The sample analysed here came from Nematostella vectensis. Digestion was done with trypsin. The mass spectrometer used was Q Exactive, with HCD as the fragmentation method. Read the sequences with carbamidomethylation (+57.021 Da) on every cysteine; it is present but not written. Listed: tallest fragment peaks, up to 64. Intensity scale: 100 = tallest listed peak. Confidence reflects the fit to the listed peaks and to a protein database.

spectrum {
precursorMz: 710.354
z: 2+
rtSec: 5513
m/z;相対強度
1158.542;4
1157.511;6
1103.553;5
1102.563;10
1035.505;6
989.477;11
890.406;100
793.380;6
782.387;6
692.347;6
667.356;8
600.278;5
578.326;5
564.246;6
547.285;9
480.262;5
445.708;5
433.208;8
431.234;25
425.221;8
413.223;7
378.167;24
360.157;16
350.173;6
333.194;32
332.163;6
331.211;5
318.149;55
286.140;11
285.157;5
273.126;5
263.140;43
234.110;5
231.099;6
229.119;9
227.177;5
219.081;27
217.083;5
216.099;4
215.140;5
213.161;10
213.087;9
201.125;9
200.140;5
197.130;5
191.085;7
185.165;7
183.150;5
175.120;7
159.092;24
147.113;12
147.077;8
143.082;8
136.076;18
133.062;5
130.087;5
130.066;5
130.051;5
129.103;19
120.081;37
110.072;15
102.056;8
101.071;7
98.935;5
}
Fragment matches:
- imm(E), 102.056
- y1, 175.120
- a2, 191.085
- b2, 219.081
- EGV internal, 286.140
- b3, 318.149
- y3, 331.211
- b4-H2O, 413.223
- b4, 431.234
- y8²⁺, 445.708
- y5, 547.285
- y8, 890.406
- y9, 989.477
- y10, 1102.563
Proposed peptide: SMVLVPMDSEGVR (99%)
Modified residues: none; Chemical formula: C59H102N16O20S2; Monoisotopic mass: 1418.6898 Da; Backbone bonds with an ion: 7 of 12; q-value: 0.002; Neutral mass: 1418.693 Da; Order not fixed by the main ion series: S1-M2, P6-D8, S9-E10, G11-V12